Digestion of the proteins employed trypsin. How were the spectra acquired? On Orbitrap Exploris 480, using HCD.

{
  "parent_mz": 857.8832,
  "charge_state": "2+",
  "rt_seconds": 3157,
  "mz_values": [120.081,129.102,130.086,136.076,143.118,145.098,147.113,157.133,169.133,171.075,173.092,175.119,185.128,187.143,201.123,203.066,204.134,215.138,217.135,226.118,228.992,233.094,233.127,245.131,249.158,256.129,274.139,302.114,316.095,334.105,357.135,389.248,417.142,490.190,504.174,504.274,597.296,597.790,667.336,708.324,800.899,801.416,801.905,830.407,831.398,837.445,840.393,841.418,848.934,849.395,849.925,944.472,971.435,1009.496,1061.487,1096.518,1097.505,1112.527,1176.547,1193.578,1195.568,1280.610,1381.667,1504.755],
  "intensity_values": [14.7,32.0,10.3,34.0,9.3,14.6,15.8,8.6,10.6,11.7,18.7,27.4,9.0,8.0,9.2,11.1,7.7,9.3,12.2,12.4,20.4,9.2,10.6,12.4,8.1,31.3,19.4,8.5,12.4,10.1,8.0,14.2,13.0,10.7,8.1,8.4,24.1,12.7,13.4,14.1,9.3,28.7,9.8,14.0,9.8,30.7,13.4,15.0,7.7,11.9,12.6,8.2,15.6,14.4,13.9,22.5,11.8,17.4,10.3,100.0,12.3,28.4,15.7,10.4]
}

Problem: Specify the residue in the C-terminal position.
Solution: Arginine, R.

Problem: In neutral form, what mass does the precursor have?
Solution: Take the m/z, subtract 1.00728, multiply what remains by 2, and you get 1713.752 Da.

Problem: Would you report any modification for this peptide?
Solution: Nope.

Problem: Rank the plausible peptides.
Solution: DSMTSPSGDGIYDTLR (0.99)

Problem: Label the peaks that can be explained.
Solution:
y(1): 175.12
y(3): 389.25
y(4): 504.27
y(5): 667.34
y(7): 837.45
y(9): 1009.50
y(10): 1096.52
y(11): 1193.58
y(11)++: 597.30
y(12): 1280.61
y(13): 1381.67
b(2): 203.07
b(3): 334.11
y(11)-NH3: 1176.55
b(3)-H2O: 316.10
b(4)-H2O: 417.14
b(5)-H2O: 504.17
immonium Y: 136.08

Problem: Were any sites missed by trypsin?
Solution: There are none.

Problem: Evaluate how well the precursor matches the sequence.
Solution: Since the calculated m/z is 857.8831, the error works out to +0.2 ppm.